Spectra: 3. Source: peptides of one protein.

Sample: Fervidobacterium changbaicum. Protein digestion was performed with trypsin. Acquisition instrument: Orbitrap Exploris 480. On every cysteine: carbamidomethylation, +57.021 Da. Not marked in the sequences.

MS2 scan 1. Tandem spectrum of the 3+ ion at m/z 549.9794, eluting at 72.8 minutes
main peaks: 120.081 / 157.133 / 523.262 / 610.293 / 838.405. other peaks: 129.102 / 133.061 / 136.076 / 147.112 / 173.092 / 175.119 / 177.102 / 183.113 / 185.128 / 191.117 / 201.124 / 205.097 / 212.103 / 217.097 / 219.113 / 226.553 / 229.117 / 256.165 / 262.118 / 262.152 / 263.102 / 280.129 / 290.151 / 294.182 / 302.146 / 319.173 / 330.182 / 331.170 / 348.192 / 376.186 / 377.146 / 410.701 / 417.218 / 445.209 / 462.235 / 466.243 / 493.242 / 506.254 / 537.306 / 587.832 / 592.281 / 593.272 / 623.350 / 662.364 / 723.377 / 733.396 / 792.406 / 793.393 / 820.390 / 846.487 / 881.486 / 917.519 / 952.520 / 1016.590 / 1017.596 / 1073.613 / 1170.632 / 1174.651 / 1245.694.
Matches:
1. AIAFATGVALARPDFK (0.99)
Assignments:
120.081: immonium F
129.102: y1-H2O
147.112: y1
157.133: a2
185.128: b2
256.165: b3
290.151: internal AFA
294.182: y2
506.254: y4
537.306: y10(2+)
587.832: y11(2+)
623.350: y12(2+)
662.364: y5
733.396: y6
846.487: y7
917.519: y8
1016.590: y9
1017.596: y9+i
1073.613: y10
1174.651: y11
1245.694: y12

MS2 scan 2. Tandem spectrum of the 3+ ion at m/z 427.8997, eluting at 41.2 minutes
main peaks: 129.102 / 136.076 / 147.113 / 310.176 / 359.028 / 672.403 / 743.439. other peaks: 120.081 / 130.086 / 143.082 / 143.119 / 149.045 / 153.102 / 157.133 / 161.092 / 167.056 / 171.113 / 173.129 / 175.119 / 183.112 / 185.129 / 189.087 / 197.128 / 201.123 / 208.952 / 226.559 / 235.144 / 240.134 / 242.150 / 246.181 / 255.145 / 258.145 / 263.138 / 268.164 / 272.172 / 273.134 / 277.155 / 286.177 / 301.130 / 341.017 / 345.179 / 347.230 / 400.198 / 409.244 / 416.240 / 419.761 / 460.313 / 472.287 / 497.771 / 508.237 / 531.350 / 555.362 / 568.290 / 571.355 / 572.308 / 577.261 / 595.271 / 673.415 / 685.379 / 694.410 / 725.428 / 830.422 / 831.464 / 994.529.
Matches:
1. STVYHYALTVK (0.99)
Assignments:
129.102: y1-H2O
130.086: y1-NH3
136.076: immonium Y
147.113: y1
161.092: a2
189.087: b2
246.181: y2
268.164: internal ALT-H2O
286.177: internal ALT
347.230: y3
400.198: internal VYH
416.240: y7(2+)
460.313: y4
497.771: y8(2+)
531.350: y5
568.290: b10(2+)
694.410: y6
831.464: y7
994.529: y8

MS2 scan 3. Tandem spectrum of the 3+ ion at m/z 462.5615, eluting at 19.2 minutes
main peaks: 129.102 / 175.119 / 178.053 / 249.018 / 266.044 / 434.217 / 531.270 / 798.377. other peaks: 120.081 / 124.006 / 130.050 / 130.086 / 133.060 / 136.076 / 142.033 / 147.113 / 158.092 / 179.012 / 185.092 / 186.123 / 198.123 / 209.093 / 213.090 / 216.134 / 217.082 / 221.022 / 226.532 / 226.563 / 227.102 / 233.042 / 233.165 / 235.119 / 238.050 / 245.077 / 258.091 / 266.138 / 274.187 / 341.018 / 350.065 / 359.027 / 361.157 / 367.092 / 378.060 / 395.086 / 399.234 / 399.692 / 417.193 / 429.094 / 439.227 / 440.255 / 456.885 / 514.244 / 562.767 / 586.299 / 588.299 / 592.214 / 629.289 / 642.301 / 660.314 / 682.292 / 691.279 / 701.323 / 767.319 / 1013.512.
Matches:
1. KDESKPDFYTR (0.99)
Assignments:
120.081: immonium F
136.076: immonium Y
158.092: y1-NH3
175.119: y1
216.134: a2
227.102: b2-NH3
399.692: y6(2+)
439.227: y3
456.885: precursor-NH3(3+)
562.767: y9-H2O(2+)
586.299: y4
588.299: b5
629.289: y10(2+)
701.323: y5
798.377: y6
1013.512: y8

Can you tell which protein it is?
2-oxoacid:ferredoxin oxidoreductase subunit beta (CBS1_03135, A0ABX5QQT6).

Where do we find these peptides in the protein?
AIAFATGVALARPDFK (74-89), STVYHYALTVK (173-183), KDESKPDFYTR (252-262).

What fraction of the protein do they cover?
38 of its 274 residues (14%).